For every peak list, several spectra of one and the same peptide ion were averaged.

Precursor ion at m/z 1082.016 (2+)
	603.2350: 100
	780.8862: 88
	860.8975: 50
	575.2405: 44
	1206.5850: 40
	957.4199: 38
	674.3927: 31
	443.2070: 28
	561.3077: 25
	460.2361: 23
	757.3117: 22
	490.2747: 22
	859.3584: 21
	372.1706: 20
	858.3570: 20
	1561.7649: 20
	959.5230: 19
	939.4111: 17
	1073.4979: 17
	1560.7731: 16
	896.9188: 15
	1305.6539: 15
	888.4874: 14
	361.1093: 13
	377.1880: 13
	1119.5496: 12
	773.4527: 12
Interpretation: LEEAC(+57.02)PGTVSC(+57.02)ADVLALMAR (0.99)
Molecular formula: C89H151N25O31S3
Monoisotopic mass: 2162.0170 Da
Matched intensity: 95%
Bonds covered: 14 of 19
Assignments: 377.1880 (y3), 490.2747 (y4), 561.3077 (y5), 674.3927 (y6), 773.4527 (y7), 888.4874 (y8), 959.5230 (y9), 1119.5496 (y10), 1206.5850 (y11), 1305.6539 (y12), 1560.7731 (y15), 780.8862 (y15^2), 860.8975 (y16^2), 372.1706 (b3), 443.2070 (b4), 603.2350 (b5), 757.3117 (b7), 858.3570 (b8), 957.4199 (b9), 939.4111 (b9-H2O), 575.2405 (a5), 1073.4979 (p-NH3^2), 361.1093 (int EAC(+57.02)), 859.3584 (b8 iso1), 1561.7649 (y15 iso1)

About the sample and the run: This one is from Zea mays. Fragmentation was carried out by CID.